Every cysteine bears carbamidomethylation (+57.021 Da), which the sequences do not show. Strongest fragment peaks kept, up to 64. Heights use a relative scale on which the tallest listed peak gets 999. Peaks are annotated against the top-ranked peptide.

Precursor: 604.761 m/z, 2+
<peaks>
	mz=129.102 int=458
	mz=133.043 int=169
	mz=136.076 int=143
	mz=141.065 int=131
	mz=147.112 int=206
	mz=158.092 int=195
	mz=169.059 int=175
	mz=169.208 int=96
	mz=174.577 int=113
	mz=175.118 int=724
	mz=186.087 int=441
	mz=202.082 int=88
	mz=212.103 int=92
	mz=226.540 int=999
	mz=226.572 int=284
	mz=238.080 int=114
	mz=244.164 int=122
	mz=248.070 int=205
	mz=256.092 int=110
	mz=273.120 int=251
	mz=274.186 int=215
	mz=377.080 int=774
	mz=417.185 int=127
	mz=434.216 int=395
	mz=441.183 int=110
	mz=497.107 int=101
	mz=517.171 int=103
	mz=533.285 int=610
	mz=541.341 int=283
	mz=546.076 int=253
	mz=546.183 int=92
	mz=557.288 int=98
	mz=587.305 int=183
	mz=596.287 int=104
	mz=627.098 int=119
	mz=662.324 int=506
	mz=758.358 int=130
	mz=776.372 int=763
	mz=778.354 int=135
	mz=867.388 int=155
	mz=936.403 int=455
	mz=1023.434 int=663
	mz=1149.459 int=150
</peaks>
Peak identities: 175.118: y1+ +R; 274.186: y2+ +V; 434.216: y3+ +C; 533.285: y4+ +V; 662.324: y5+ +E; 776.372: y6+ +N; 936.403: y7+ +C; 1023.434: y8+ +S; 186.087: b2+ +AN; 273.120: b3+ +S; 417.185: y3-NH3+; 758.358: y6-H2O+; 169.059: b2-NH3+; 256.092: b3-NH3+; 158.092: a2+; 202.082: internal NS; 248.070: internal SC; 133.043: immonium C(cam)
Candidate sequences:
  ANSCNEVCVR	99%
Formula: C45H77N17O18S2; Explained intensity: 53%

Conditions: Recorded for this sample: material: tomb wall material. Digestion was done with trypsin. The peptide ions were fragmented by HCD; the mass spectrometer was Orbitrap Exploris 480.